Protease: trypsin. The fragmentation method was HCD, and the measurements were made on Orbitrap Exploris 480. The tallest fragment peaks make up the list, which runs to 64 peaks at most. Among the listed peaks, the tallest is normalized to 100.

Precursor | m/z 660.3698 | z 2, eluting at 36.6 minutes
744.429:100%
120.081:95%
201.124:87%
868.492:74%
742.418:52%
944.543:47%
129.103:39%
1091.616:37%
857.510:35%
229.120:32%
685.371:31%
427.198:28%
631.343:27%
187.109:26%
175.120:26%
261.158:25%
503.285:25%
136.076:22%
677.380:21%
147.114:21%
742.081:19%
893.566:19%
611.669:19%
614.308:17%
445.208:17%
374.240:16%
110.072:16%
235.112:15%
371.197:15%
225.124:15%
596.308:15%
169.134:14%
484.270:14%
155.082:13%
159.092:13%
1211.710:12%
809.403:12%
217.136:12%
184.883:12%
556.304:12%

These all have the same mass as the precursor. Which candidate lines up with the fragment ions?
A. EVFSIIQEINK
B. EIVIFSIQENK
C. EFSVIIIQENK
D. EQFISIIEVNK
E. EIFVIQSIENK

Result: A, EVFSIIQEINK. Matches among the b and y ions: 10 for A, 3 for B, 5 for C, 2 for D and 3 for E.

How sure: 99%
Fragment matches: 147.114 -> y1, 261.158 -> y2, 374.240 -> y3, 503.285 -> y4, 631.343 -> y5, 744.429 -> y6, 857.510 -> y7, 944.543 -> y8, 1091.616 -> y9, 229.120 -> b2, 129.103 -> y1-H2O, 614.308 -> y5-NH3, 445.208 -> b4-H2O, 201.124 -> a2, 371.197 -> internal IQE, 120.081 -> immonium F